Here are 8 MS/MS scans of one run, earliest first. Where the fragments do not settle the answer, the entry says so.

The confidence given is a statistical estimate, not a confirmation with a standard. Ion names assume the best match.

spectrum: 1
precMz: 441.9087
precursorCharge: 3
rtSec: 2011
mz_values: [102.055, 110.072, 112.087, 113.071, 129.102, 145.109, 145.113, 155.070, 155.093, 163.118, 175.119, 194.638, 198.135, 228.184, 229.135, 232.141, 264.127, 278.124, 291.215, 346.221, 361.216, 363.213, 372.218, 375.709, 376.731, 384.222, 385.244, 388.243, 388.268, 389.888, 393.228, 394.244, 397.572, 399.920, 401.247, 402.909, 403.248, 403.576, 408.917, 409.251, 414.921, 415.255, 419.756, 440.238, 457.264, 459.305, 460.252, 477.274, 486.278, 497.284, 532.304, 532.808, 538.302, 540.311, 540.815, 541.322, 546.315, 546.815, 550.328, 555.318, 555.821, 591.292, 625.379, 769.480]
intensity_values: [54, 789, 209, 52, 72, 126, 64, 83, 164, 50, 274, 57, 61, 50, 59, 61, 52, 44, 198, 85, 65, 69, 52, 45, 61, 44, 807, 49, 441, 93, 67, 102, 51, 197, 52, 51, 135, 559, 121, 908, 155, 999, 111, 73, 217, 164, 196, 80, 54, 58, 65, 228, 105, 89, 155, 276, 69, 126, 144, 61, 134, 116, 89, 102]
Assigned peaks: 291.215 (y1 +K(itraq4)), 388.268 (y2 +P), 194.638 (y2++), 459.305 (y3 +A), 769.480 (y6 +PGR), 385.244 (y6++), 232.141 (b1 +(itraq4)-S), 388.243 (b2 +R), 278.124 (b3++ +S(ph)), 376.731 (y6-NH3++), 419.756 (y7-H3PO4++), 457.264 (b3-H3PO4), 229.135 (b3-H3PO4++), 384.222 (b6-H3PO4++), 409.251 (precursor-H3PO4+++), 112.087 (Imm-R-NH3), 145.109 (whole tag)
Interpretation: (itraq4)-SRS(ph)PGRAPK(itraq4) 0.99
Precursor mass error: -1.6 ppm
Bond coverage: 6 of 8
Organism: Mus musculus
Precursor neutral mass: 1322.704 Da

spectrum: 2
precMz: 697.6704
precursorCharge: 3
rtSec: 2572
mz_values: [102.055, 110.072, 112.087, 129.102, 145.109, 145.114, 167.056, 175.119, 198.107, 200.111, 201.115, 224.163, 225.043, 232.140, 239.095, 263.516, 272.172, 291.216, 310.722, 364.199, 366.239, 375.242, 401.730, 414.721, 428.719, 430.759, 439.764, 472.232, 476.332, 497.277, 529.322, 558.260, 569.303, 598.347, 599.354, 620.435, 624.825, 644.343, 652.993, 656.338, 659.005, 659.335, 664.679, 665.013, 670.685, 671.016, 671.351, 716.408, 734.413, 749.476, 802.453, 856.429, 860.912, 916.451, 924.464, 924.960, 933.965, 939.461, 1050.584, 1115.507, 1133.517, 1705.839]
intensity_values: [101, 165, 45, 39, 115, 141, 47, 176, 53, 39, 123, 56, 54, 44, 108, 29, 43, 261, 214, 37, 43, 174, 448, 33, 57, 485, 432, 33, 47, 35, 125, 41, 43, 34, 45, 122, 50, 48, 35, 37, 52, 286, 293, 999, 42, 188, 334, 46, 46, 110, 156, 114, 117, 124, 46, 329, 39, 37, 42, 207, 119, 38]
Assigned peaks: 291.216 (y1 +K(itraq4)), 620.435 (y3 +GK(itraq4)), 310.722 (y3++), 749.476 (y4 +E), 375.242 (y4++), 439.764 (y5++ +E), 497.277 (y6++ +D), 569.303 (y8++ +SG), 529.322 (b3 +(itraq4)-RVE), 366.239 (y4-H2O++), 430.759 (y5-H2O++), 624.825 (y9-H2O++), 598.347 (b4-H3PO4), 364.199 (b5-H3PO4++), 856.429 (b6-H3PO4), 428.719 (b6-H3PO4++), 472.232 (b7-H3PO4++), 1115.507 (b9-H3PO4), 558.260 (b9-H3PO4++), 665.013 (precursor-H3PO4+++), 102.055 (Imm-E), 112.087 (Imm-R-NH3), 145.109 (whole tag)
Interpretation: (itraq4)-RVES(ph)EESGDEEGK(itraq4)K(itraq4) 0.99
Precursor mass error: -0.0 ppm
Bond coverage: 7 of 13
Organism: Mus musculus
Precursor neutral mass: 2089.989 Da

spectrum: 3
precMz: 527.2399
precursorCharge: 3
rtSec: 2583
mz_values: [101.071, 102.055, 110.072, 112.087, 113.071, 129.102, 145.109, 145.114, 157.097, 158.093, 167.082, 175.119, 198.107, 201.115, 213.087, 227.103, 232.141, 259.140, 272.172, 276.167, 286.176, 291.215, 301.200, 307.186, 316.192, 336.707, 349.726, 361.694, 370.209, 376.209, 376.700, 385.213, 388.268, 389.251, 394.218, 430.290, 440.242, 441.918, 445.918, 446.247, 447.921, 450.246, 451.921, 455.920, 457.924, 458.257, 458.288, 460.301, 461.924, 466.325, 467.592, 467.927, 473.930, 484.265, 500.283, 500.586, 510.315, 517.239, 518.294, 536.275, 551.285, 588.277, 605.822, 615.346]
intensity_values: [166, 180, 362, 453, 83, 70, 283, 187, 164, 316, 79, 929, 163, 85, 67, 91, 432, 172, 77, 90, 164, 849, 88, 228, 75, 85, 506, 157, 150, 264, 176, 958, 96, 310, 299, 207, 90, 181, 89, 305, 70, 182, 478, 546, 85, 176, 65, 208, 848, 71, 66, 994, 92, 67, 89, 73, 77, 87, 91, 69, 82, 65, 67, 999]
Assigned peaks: 175.119 (y1 +R), 276.167 (y2 +T), 389.251 (y3 +L), 518.294 (y4 +E), 615.346 (y5 +P), 158.093 (y1-NH3), 259.140 (y2-NH3), 500.283 (y4-H2O), 307.186 (b4-H3PO4++), 102.055 (Imm-E), 112.087 (Imm-R-NH3), 145.109 (whole tag)
Interpretation: (itraq4)-RS(ph)SRSS(ph)PELTR 0.40; (itraq4)-RSS(ph)RSS(ph)PELTR 0.25; (itraq4)-RSSRS(ph)S(ph)PELTR 0.20; (itraq4)-RS(ph)SRS(ph)SPELTR 0.05
Organism: Mus musculus
Precursor neutral mass: 1578.698 Da

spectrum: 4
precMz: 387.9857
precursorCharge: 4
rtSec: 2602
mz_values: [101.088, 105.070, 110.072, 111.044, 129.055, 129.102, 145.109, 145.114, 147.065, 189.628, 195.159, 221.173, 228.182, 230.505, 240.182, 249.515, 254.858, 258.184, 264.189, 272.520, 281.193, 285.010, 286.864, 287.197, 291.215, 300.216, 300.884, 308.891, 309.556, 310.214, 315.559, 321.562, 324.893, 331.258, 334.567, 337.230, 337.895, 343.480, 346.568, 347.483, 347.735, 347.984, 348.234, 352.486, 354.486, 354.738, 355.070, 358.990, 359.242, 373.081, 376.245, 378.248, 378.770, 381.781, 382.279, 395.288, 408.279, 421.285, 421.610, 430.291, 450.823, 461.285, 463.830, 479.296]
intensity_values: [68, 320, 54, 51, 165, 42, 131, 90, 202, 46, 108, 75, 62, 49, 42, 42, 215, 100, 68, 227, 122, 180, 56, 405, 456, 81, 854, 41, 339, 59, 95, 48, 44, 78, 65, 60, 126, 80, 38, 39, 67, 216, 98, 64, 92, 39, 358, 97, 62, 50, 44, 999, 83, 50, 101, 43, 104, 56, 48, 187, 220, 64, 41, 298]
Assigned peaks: 291.215 (y1 +K(itraq4)), 378.248 (y2 +S), 189.628 (y2++), 479.296 (y3 +T), 230.505 (b2+++ +(itraq4)-K(itraq4)K(itraq4)), 264.189 (b3+++ +T), 461.285 (y3-H2O), 430.291 (b4-H3PO4++), 145.109 (whole tag)
Interpretation: (itraq4)-K(itraq4)K(itraq4)TS(ph)LTSK(itraq4) 0.65; (itraq4)-K(itraq4)K(itraq4)T(ph)SLTSK(itraq4) 0.35
Precursor neutral mass: 1547.914 Da

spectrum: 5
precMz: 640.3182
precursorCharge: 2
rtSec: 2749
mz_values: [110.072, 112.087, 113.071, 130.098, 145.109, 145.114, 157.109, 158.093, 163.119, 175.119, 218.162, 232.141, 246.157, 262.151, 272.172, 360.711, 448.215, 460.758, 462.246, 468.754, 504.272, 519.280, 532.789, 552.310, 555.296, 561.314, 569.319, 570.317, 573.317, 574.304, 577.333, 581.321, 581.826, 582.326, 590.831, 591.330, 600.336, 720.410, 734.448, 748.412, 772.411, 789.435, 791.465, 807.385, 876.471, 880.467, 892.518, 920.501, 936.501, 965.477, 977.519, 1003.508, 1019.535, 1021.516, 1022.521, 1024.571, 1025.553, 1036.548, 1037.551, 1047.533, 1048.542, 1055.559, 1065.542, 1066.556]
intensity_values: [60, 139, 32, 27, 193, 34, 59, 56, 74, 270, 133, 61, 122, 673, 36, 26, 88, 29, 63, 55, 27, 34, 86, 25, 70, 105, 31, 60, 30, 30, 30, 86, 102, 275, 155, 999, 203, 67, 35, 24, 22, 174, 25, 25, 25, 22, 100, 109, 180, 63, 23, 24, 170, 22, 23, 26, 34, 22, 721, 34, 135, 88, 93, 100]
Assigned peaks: 175.119 (y1 +R), 262.151 (y2 +S), 448.215 (y4 +GE), 720.410 (y5 +K(itraq4)), 360.711 (y5++), 246.157 (b1 +(itraq4)-T), 157.109 (y1-H2O), 158.093 (y1-NH3), 789.435 (y6-H3PO4), 936.501 (y7-H3PO4), 468.754 (y7-H3PO4++), 462.246 (b3-H3PO4), 734.448 (b4-H3PO4), 791.465 (b5-H3PO4), 920.501 (b6-H3PO4), 460.758 (b6-H3PO4++), 504.272 (b7-H3PO4++), 218.162 (a1), 591.330 (precursor-H3PO4++), 112.087 (Imm-R-NH3), 145.109 (whole tag)
Interpretation: (itraq4)-TFS(ph)K(itraq4)GESR 0.99
Precursor mass error: +0.4 ppm
Bond coverage: 5 of 7
Organism: Mus musculus
Precursor neutral mass: 1278.622 Da

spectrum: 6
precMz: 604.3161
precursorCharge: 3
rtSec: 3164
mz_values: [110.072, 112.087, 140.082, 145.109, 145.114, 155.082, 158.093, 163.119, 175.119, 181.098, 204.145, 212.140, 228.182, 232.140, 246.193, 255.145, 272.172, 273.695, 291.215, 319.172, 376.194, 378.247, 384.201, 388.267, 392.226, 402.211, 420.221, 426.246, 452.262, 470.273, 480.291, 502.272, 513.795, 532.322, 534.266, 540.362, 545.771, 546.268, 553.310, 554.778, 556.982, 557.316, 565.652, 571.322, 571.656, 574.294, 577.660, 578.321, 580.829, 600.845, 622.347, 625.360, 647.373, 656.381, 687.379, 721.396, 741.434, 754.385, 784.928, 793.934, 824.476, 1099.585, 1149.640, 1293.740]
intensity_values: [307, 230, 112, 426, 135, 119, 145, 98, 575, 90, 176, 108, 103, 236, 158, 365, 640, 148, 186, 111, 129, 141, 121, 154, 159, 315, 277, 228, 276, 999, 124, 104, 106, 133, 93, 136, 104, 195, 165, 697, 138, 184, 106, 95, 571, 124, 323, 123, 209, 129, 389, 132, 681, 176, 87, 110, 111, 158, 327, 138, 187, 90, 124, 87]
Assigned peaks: 175.119 (y1 +R), 272.172 (y2 +P), 470.273 (y4 +PT), 232.140 (b1 +(itraq4)-S), 319.172 (b2 +S), 420.221 (b3 +T), 574.294 (b5 +PG), 687.379 (b6 +L), 480.291 (b7++ +K(itraq4)), 580.829 (b9++ +SN), 158.093 (y1-NH3), 255.145 (y2-NH3), 452.262 (y4-H2O), 553.310 (y5-H3PO4), 754.385 (y7-H3PO4), 513.795 (y8-H3PO4++), 1293.740 (y11-H3PO4), 647.373 (y11-H3PO4++), 402.211 (b3-H2O), 622.347 (b10-H3PO4++), 721.396 (b12-H3PO4++), 204.145 (a1), 392.226 (a3), 571.656 (precursor-H3PO4+++), 155.082 (internal PG), 540.362 (internal PGLK(itraq4)), 741.434 (internal PGLK(itraq4)SN), 112.087 (Imm-R-NH3), 145.109 (whole tag)
Interpretation: (itraq4)-SSTPGLK(itraq4)SNT(ph)PTPR 0.95
Precursor mass error: +1.9 ppm
Bond coverage: 10 of 13
Organism: Mus musculus
Precursor neutral mass: 1809.926 Da

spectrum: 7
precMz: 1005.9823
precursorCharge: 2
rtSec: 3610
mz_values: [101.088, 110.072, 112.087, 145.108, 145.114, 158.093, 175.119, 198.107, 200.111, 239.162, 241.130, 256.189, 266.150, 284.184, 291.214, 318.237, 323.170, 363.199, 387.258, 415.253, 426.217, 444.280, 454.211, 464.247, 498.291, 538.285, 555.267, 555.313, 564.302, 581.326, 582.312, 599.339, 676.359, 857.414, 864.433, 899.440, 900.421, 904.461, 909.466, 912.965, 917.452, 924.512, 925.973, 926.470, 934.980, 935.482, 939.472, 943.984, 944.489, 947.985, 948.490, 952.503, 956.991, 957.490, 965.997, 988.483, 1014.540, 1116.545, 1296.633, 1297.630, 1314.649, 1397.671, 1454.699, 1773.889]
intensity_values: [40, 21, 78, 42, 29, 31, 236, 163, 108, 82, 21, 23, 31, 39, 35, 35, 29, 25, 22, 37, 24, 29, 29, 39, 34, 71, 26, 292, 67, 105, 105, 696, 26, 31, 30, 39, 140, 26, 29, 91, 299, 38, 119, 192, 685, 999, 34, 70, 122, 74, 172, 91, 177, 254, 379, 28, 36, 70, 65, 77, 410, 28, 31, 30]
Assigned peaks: 175.119 (y1 +R), 363.199 (y3 +ST), 464.247 (y4 +T), 917.452 (y9), 988.483 (y10 +A), 1116.545 (y12 +GA), 1314.649 (y14 +PT), 415.253 (b2 +(itraq4)-RN), 158.093 (y1-NH3), 899.440 (y9-H2O), 900.421 (y9-NH3), 1296.633 (y14-H2O), 1297.630 (y14-NH3), 498.291 (b3-H2O), 599.339 (b4-H3PO4), 387.258 (a2), 956.991 (precursor-H3PO4++), 266.150 (internal APP), 323.170 (internal PPAG), 454.211 (internal PPAGM), 112.087 (Imm-R-NH3), 145.108 (whole tag), 957.490 (precursor-H3PO4++ M+1)
Interpretation: (itraq4)-RNTT(ph)PTGAAPPAGMTSTR 0.98
Precursor mass error: +1.2 ppm
Bond coverage: 8 of 17
Organism: Mus musculus
Precursor neutral mass: 2009.950 Da

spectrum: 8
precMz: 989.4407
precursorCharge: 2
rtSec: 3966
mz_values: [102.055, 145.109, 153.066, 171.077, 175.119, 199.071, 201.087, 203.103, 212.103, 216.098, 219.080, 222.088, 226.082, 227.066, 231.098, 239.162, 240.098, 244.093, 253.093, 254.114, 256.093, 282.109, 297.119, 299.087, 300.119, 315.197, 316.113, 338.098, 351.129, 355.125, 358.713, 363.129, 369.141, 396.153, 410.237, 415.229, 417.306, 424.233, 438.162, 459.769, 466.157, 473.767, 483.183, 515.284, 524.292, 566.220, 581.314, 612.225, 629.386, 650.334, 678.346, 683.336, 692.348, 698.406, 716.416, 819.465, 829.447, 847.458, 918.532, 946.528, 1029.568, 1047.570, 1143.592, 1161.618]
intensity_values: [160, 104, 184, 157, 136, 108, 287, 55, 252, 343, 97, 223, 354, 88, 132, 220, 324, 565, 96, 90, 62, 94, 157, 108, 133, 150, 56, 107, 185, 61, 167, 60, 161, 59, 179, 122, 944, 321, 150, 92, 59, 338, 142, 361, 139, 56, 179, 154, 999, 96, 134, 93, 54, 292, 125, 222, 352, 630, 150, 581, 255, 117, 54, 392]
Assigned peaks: 417.306 (b1 +(itraq4)-K(itraq4)), 629.386 (b3 +PD), 716.416 (b4 +S), 847.458 (b5 +M), 946.528 (b6 +V), 1047.570 (b7 +T), 524.292 (b7++), 1161.618 (b8 +N), 581.314 (b8++), 201.087 (y2-H2O), 316.113 (y3-NH3), 698.406 (b4-H2O), 829.447 (b5-H2O), 1029.568 (b7-H2O), 515.284 (b7-H2O++), 819.465 (a5), 918.532 (a6), 203.103 (internal TE-CO), 216.098 (internal TN), 219.080 (internal SM), 226.082 (internal EN-H2O), 231.098 (internal TE), 244.093 (internal EN), 282.109 (internal PDS-H2O), 300.119 (internal PDS), 102.055 (Imm-E), 145.109 (whole tag)
Interpretation: (itraq4)-K(itraq4)PDSMVTNSS(ph)TENEA 0.60; (itraq4)-K(itraq4)PDSMVTNSST(ph)ENEA 0.25; (itraq4)-K(itraq4)PDSMVTNS(ph)STENEA 0.10
Organism: Mus musculus
Precursor neutral mass: 1976.867 Da

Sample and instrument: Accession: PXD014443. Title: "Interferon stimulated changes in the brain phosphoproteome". The biological material was derived from Mus musculus. Conditions of this sample: material: primary astrocytes; extract: singly phosphorylated peptides; fraction: 2. Digestion of the proteins employed trypsin. Instrument of acquisition: Q Exactive.